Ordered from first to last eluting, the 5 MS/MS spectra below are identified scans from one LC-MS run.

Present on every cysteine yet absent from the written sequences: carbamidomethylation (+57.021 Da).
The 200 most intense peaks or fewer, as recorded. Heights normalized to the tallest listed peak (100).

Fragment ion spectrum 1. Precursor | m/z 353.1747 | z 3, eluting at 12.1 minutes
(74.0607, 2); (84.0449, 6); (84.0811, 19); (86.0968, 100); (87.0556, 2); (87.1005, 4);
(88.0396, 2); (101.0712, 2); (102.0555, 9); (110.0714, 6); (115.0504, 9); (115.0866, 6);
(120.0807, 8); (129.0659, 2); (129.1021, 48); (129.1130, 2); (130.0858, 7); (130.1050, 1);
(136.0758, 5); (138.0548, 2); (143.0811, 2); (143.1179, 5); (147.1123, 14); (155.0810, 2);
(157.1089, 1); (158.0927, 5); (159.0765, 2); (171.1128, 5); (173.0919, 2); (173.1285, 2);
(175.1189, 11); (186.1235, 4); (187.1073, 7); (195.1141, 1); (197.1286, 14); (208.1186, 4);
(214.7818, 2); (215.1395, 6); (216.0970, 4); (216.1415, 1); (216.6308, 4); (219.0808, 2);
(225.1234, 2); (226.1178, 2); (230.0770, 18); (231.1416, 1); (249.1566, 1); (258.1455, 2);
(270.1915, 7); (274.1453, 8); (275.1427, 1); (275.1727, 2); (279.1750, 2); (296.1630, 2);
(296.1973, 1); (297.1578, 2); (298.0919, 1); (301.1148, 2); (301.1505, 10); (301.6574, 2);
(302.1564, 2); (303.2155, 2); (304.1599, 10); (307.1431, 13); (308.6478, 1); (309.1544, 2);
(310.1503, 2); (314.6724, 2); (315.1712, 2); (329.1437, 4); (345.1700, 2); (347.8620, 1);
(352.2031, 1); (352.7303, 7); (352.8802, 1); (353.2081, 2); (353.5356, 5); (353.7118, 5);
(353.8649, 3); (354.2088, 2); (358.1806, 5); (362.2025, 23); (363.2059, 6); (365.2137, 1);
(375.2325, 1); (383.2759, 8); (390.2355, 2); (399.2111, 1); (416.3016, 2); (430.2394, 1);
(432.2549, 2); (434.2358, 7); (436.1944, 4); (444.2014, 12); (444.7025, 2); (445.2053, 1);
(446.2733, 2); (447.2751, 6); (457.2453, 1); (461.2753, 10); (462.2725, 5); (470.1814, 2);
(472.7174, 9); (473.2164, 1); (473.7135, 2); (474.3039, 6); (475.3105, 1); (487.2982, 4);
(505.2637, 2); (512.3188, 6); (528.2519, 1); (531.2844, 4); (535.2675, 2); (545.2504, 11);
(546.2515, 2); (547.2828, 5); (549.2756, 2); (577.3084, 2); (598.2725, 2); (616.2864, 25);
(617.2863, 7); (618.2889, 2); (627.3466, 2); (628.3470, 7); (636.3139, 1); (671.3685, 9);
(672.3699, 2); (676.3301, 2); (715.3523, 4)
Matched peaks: 147.11 [y1 +K] | 74.06 [y1++] | 307.14 [y2 +C] | 444.20 [y3 +H] | 545.25 [y4 +T] | 616.29 [y5 +A] | 308.65 [y5++] | 715.35 [y6 +V] | 358.18 [y6++] | 472.72 [y9++ +GGD] | 171.11 [b2 +IG] | 129.10 [y1-H2O] | 130.09 [y1-NH3] | 598.27 [y5-H2O] | 143.12 [a2] | 230.08 [internal GGD] | 310.15 [internal ATH] | 329.14 [internal GGDV] | 470.18 [internal ATHC] | 84.08 [immonium K-NH3] | 86.10 [immonium L/I] | 88.04 [immonium D] | 110.07 [immonium H] | 87.10 [immonium L/I isotope] | 130.11 [y1-H2O isotope] | 445.21 [y3 isotope] | 473.22 [y9++ isotope] | 473.71 [y9++ 2nd isotope] | 546.25 [y4 isotope] | 617.29 [y5 isotope] | 618.29 [y5 2nd isotope]
Match: IGGDVATHCK
Chance of being right: 0.99

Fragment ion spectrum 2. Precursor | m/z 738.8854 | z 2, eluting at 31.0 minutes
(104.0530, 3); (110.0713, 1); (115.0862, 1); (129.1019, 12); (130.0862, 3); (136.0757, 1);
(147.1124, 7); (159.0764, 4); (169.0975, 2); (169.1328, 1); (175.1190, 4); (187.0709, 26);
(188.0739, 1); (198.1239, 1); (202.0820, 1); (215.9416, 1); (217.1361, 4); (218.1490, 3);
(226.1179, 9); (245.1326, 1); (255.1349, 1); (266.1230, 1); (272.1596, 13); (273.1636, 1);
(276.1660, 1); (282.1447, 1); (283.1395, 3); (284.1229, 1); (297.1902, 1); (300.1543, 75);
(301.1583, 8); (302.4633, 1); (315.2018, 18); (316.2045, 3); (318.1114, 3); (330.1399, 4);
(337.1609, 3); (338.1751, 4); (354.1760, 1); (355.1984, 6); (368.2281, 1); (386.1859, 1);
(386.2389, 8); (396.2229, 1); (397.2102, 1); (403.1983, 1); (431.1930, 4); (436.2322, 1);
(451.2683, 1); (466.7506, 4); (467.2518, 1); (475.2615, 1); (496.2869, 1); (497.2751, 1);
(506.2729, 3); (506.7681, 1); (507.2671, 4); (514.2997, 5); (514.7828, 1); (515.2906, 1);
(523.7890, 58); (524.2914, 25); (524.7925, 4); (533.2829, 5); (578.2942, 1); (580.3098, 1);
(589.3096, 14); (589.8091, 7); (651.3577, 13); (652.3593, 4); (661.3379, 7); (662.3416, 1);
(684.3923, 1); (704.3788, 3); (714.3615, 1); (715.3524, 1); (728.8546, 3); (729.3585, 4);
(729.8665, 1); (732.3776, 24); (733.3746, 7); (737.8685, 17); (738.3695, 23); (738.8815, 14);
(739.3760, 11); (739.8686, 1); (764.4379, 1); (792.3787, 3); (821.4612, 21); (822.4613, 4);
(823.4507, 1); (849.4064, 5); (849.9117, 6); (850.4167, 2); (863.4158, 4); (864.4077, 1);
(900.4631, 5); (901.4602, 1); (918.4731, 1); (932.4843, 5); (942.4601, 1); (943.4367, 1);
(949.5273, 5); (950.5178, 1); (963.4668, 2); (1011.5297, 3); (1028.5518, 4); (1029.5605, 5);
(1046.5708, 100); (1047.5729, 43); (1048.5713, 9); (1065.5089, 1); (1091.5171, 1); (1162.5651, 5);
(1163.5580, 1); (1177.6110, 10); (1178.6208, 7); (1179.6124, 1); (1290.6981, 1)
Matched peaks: 147.11 [y1 +K] | 218.15 [y2 +A] | 315.20 [y3 +P] | 386.24 [y4 +A] | 514.30 [y5 +Q] | 651.36 [y6 +H] | 764.44 [y7 +L] | 821.46 [y8 +G] | 949.53 [y9 +Q] | 475.26 [y9++] | 1046.57 [y10 +P] | 523.79 [y10++] | 1177.61 [y11 +M] | 589.31 [y11++] | 1290.70 [y12 +I] | 187.07 [b2 +GE] | 300.15 [b3 +I] | 431.19 [b4 +M] | 963.47 [b9] | 1091.52 [b10 +Q] | 1162.57 [b11 +A] | 129.10 [y1-H2O] | 130.09 [y1-NH3] | 297.19 [y3-H2O] | 368.23 [y4-H2O] | 497.28 [y5-NH3] | 932.48 [y9-NH3] | 466.75 [y9-NH3++] | 282.14 [b3-H2O] | 159.08 [a2] | 272.16 [a3] | 403.20 [a4] | 738.88 [prec++] | 169.10 [internal AP] | 198.12 [internal PQ-CO] | 217.14 [internal IM-CO] | 226.12 [internal PQ] | 245.13 [internal IM] | 266.12 [internal HQ] | 283.14 [internal PQG] | 337.16 [internal HQA] | 396.22 [internal PQGL] | 436.23 [internal QGLH] | 533.28 [internal PQGLH] | 661.34 [internal PQGLHQ] | 104.05 [immonium M] | 110.07 [immonium H] | 188.07 [b2 isotope] | 273.16 [a3 isotope] | 301.16 [b3 isotope] | 316.20 [y3 isotope] | 467.25 [y9-NH3++ isotope] | 524.29 [y10++ isotope] | 524.79 [y10++ 2nd isotope] | 589.81 [y11++ isotope] | 652.36 [y6 isotope] | 662.34 [internal PQGLHQ isotope] | 822.46 [y8 isotope] | 1047.57 [y10 isotope] | 1048.57 [y10 2nd isotope] | 1178.62 [y11 isotope]
Match: GEIMPQGLHQAPAK
Chance of being right: 0.99

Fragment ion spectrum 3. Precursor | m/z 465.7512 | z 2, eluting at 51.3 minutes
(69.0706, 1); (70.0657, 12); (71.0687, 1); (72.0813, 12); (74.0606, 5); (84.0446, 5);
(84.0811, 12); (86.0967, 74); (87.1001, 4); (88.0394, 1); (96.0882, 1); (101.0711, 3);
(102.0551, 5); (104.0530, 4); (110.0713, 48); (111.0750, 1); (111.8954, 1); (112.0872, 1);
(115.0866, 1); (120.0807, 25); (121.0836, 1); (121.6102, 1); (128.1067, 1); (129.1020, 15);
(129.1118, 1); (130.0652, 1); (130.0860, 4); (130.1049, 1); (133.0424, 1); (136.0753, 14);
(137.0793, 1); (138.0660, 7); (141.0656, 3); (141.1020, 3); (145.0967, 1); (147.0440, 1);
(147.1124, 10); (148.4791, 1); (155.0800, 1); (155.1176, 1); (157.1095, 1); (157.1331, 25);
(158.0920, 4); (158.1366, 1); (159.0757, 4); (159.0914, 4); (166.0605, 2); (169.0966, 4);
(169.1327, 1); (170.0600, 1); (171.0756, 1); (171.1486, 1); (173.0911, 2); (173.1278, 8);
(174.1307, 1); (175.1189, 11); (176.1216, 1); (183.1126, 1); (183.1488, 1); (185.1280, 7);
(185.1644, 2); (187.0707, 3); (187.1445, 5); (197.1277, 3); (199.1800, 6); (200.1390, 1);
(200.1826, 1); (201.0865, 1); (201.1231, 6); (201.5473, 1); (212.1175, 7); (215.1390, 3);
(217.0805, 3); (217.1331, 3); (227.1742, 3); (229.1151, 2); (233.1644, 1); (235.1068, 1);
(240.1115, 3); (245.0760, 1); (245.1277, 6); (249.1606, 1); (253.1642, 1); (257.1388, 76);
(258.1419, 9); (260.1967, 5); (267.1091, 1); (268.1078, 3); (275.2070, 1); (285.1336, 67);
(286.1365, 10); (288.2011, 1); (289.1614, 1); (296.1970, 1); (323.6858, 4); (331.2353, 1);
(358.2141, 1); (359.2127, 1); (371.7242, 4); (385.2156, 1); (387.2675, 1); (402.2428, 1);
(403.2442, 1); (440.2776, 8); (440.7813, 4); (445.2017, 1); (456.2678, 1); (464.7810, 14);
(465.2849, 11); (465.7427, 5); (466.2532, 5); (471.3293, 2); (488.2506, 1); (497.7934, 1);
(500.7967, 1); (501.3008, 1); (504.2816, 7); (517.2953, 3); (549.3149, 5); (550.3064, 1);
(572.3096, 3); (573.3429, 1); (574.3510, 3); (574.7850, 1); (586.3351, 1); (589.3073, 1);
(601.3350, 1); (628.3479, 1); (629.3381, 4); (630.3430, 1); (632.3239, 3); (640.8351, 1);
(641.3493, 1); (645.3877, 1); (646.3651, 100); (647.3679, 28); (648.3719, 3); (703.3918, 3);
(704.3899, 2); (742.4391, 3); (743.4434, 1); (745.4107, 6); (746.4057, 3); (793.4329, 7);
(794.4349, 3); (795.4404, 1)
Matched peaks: 175.12 [y1 +R] | 289.16 [y3 +GG] | 402.24 [y4 +L] | 549.31 [y5 +F] | 646.37 [y6 +P] | 323.69 [y6++] | 793.43 [y7 +F] | 285.13 [b2 +HF] | 157.11 [y1-H2O] | 158.09 [y1-NH3] | 385.22 [y4-NH3] | 629.34 [y6-NH3] | 257.14 [a2] | 217.13 [internal FP-CO] | 245.13 [internal FP] | 358.21 [internal PFL] | 70.07 [immonium P] | 86.10 [immonium L/I] | 110.07 [immonium H] | 112.09 [immonium R-NH3] | 120.08 [immonium F] | 129.11 [immonium R] | 71.07 [immonium P isotope] | 87.10 [immonium L/I isotope] | 111.08 [immonium H isotope] | 121.08 [immonium F isotope] | 176.12 [y1 isotope] | 258.14 [a2 isotope] | 286.14 [b2 isotope] | 403.24 [y4 isotope] | 630.34 [y6-NH3 isotope] | 647.37 [y6 isotope] | 648.37 [y6 2nd isotope] | 794.43 [y7 isotope] | 795.44 [y7 2nd isotope]
Match: HFPFLGGR
Chance of being right: 0.99
Apparently also in the isolation window: AILDADALK (2+, m/z 465.27): 147.11 [y1] | 185.13 [b2] | 260.20 [y2] | 331.24 [y3] | 517.30 [y5] | 632.32 [y6] | 745.41 [y7]

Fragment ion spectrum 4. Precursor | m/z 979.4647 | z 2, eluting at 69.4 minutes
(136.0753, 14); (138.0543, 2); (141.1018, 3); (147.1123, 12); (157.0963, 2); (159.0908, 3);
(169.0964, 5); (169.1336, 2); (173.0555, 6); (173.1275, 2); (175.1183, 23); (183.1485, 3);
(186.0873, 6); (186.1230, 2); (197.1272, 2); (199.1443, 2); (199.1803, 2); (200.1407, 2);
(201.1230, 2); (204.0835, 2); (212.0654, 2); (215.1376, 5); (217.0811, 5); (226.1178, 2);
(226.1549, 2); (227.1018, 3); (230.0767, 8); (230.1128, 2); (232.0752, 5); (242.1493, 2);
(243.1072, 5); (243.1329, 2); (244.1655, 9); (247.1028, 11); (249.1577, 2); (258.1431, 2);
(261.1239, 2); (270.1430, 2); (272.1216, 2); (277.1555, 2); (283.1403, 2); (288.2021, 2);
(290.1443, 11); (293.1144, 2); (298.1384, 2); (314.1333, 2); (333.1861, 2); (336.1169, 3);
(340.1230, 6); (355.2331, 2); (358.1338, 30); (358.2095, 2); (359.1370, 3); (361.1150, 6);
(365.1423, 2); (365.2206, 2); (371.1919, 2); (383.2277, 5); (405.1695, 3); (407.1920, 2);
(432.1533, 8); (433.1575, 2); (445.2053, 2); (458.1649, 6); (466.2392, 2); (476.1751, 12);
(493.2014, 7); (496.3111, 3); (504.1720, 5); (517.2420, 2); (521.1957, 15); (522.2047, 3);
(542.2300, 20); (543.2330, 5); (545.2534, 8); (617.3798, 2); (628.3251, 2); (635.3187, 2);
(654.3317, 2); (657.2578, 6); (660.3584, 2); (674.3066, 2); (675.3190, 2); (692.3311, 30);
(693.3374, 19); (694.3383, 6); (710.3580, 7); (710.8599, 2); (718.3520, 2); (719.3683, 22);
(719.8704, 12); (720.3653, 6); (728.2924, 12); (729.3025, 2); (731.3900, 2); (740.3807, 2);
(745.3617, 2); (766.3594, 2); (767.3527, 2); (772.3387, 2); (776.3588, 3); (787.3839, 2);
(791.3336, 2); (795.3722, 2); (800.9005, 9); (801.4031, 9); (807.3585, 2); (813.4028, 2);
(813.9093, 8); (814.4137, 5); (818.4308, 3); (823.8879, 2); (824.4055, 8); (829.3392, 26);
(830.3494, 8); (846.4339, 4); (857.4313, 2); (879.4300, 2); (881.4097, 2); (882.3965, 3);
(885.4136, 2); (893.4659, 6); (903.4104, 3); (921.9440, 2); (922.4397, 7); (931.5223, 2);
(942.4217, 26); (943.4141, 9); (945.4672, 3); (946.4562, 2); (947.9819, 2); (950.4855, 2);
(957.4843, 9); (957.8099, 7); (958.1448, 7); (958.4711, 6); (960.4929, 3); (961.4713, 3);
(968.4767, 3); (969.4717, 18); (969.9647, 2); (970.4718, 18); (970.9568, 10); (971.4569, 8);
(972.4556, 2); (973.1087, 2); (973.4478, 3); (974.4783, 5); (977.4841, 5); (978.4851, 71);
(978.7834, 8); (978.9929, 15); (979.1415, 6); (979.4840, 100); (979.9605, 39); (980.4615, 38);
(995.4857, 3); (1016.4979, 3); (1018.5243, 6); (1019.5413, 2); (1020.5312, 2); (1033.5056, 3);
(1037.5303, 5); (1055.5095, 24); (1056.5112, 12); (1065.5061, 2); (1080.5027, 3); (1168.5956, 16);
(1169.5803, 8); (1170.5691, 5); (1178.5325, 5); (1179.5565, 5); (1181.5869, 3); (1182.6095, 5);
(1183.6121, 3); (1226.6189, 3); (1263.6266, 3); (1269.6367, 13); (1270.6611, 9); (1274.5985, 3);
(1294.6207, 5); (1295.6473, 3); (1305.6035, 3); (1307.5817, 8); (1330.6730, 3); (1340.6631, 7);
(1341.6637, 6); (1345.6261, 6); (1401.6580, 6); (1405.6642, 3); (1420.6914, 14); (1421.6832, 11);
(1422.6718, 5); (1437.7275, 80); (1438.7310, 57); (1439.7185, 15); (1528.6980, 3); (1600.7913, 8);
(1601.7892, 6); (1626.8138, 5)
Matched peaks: 175.12 [y1 +R] | 290.14 [y2 +D] | 405.17 [y3 +D] | 542.23 [y4 +H] | 657.26 [y5 +D] | 728.29 [y6 +A] | 829.34 [y7 +T] | 942.42 [y8 +L] | 1055.51 [y9 +L] | 1168.60 [y10 +L] | 1269.64 [y11 +T] | 635.32 [y11++] | 1340.66 [y12 +A] | 1437.73 [y13 +P] | 719.37 [y13++] | 1600.79 [y14 +Y] | 800.90 [y14++] | 921.94 [y17++ +GGQ] | 173.06 [b2 +DG] | 230.08 [b3 +G] | 358.13 [b4 +Q] | 521.20 [b5 +Y] | 903.41 [b9] | 1016.50 [b10 +L] | 1420.69 [y13-NH3] | 710.36 [y13-H2O++] | 212.07 [b3-H2O] | 340.12 [b4-H2O] | 504.17 [b5-NH3] | 885.41 [b9-H2O] | 493.20 [a5] | 970.96 [prec-NH3++] | 141.10 [internal PA-CO] | 169.10 [internal PA] | 186.09 [internal GQ] | 197.13 [internal TL-H2O] | 215.14 [internal TL] | 243.11 [internal GGQ] | 261.12 [internal YP] | 270.14 [internal PAT] | 383.23 [internal PATL] | 496.31 [internal PATLL] | 136.08 [immonium Y] | 359.14 [b4 isotope] | 543.23 [y4 isotope] | 710.86 [y13-H2O++ isotope] | 719.87 [y13++ isotope] | 720.37 [y13++ 2nd isotope] | 729.30 [y6 isotope] | 801.40 [y14++ isotope] | 830.35 [y7 isotope] | 971.46 [prec-NH3++ isotope] | 1056.51 [y9 isotope] | 1341.66 [y12 isotope] | 1421.68 [y13-NH3 isotope] | 1438.73 [y13 isotope] | 1601.79 [y14 isotope]
Match: DGGQYPATLLLTADHDDR
Chance of being right: 0.99

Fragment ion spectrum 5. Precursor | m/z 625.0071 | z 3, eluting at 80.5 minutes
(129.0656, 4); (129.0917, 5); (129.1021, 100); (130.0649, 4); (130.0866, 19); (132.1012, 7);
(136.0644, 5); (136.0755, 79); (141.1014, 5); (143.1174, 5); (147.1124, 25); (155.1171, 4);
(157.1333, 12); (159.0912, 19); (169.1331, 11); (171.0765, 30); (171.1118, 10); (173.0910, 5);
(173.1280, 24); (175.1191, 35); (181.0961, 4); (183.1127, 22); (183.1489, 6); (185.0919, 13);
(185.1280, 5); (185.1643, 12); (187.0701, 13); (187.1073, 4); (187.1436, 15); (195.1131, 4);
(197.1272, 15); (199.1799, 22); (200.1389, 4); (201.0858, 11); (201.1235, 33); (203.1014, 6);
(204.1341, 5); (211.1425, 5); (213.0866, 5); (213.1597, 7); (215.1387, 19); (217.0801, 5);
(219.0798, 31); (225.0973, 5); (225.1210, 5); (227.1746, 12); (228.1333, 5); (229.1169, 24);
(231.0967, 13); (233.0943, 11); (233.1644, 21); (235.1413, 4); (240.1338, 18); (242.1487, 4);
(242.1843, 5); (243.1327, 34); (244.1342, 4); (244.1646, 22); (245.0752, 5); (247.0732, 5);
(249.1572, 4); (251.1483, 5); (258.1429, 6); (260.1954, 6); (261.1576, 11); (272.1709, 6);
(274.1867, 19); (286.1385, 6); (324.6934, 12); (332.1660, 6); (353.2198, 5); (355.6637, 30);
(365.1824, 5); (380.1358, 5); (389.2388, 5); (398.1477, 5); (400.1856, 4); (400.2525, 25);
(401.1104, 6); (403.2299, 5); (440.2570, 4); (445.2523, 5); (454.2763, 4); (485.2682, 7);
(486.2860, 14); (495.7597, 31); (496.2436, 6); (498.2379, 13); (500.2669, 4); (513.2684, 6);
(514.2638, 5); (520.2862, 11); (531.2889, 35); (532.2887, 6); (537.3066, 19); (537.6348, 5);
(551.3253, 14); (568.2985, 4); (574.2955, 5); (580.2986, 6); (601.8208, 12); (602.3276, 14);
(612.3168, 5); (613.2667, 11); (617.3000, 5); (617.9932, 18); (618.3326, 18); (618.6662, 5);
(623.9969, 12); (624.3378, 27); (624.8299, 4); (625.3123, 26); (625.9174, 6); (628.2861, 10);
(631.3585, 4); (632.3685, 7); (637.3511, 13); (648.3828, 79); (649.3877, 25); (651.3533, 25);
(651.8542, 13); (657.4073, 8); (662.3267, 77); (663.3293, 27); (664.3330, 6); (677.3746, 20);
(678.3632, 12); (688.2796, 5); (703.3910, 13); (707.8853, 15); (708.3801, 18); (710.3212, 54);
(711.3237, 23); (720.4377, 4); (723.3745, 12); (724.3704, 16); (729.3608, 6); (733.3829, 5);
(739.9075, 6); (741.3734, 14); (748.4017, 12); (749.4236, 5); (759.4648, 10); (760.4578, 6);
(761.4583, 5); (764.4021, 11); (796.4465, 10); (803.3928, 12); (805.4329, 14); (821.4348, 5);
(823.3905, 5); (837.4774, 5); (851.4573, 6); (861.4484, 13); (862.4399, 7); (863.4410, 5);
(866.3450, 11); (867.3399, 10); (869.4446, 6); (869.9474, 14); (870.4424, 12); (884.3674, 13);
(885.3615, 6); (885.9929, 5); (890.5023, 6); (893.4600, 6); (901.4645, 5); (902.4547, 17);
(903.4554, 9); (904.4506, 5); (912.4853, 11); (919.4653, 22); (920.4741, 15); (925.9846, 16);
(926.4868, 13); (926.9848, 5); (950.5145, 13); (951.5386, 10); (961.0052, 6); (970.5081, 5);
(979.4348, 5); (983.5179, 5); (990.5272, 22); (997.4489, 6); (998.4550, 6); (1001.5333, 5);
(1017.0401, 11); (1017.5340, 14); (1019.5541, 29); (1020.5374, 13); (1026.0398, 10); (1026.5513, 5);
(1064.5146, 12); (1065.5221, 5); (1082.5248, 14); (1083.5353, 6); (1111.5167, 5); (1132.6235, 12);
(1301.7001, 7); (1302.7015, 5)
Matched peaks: 147.11 [y1 +K] | 204.13 [y2 +G] | 454.28 [y4 +HI] | 551.33 [y5 +P] | 648.38 [y6 +P] | 324.69 [y6++] | 890.50 [y8 +EL] | 1019.55 [y9 +E] | 1132.62 [y10 +I] | 229.12 [b2 +LD] | 628.29 [b6] | 741.37 [b7 +I] | 129.10 [y1-H2O] | 130.09 [y1-NH3] | 187.11 [y2-NH3] | 631.36 [y6-NH3] | 1001.53 [y9-H2O] | 496.24 [b5-H2O] | 723.37 [b7-H2O] | 201.12 [a2] | 649.39 [y6 isotope]
Match: LDLGDNIIEELPPHIGK
Chance of being right: 0.90

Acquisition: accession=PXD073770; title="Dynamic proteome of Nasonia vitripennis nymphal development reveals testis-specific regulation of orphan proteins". The sample was sourced from Nasonia vitripennis. Digestion: trypsin. Acquired on Q Exactive HF.